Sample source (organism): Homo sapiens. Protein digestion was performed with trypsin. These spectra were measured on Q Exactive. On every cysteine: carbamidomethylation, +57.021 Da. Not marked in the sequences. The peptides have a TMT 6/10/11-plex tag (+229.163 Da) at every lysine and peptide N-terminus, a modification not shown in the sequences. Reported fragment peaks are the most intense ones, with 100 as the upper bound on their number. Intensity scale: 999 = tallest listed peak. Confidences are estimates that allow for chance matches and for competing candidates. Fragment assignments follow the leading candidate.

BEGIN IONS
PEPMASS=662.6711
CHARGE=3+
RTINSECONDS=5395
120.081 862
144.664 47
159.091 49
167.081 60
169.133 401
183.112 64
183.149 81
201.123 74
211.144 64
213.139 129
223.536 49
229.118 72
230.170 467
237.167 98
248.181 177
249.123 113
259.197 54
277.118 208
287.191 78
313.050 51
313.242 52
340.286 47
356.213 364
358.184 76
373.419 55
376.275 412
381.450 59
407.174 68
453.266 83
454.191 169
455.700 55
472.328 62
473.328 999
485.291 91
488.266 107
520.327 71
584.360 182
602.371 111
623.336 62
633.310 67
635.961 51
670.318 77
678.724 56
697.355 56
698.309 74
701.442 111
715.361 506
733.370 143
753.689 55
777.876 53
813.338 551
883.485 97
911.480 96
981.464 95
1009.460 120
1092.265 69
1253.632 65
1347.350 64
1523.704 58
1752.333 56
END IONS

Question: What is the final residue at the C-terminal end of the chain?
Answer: That is lysine (K).

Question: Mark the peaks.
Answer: [(376.275, "y1+ +K"), (473.328, "y2+ +P"), (237.167, "y2++"), (602.371, "y3+ +E"), (701.442, "y4+ +V"), (287.191, "b1+ +G"), (454.191, "b2+ +S(ph)"), (698.309, "b4+ +PF"), (813.338, "b5+ +D"), (1009.460, "b7+ +PV"), (584.360, "y3-H2O+"), (356.213, "b2-H3PO4+"), (453.266, "b3-H3PO4+"), (715.361, "b5-H3PO4+"), (911.480, "b7-H3PO4+"), (259.197, "a1+"), (670.318, "a4+"), (981.464, "a7+"), (201.123, "internal EV-CO"), (229.118, "internal EV"), (249.123, "internal FE-CO"), (277.118, "internal FE"), (120.081, "F immonium"), (230.170, "intact tag")]

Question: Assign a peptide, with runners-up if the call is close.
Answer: GS(ph)PFDPVFEVEPK
Assignment confidence: very strong, 99%
Other possibilities: none close